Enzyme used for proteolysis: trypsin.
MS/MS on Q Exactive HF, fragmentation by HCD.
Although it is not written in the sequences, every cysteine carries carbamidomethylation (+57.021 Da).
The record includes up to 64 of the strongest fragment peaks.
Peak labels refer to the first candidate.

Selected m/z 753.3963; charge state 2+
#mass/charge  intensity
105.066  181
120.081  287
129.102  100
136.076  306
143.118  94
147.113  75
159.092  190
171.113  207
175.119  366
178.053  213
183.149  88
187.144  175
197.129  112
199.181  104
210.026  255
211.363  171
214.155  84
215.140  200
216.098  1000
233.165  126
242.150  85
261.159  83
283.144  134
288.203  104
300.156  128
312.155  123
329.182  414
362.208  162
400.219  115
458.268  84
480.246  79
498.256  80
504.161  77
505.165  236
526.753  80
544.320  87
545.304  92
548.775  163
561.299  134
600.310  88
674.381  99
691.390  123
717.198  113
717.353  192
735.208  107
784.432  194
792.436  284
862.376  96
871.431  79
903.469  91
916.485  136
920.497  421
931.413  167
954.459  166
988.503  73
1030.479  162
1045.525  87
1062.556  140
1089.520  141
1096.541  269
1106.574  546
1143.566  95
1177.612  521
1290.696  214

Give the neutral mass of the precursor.
1504.778 Da = 2 × (m/z − 1.00728).

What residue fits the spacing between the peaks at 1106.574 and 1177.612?
Gap of 71.038 observed, consistent with residue mass 71.037 for alanine (A).

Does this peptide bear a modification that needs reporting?
No modifications to list.

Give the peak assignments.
{"y1": 175.119, "y2": 288.203, "y4": 544.320, "y5": 691.390, "y6": 792.436, "y7": 920.497, "y8": 1106.574, "y9": 1177.612, "y10": 1290.696, "b2": 216.098, "b3": 329.182, "b4": 400.219, "y7-NH3": 903.469, "b3-NH3": 312.155, "internal-QI-CO": 214.155, "internal-QI": 242.150, "imm F": 120.081, "imm W": 159.092}

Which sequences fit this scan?
  SQIAWQTFQQLR - 0.99

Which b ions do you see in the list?
b2, b3 and b4.

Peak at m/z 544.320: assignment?
The identity of the m/z 544.320 peak is y4: the last 4 residues (QQLR), charge 1+.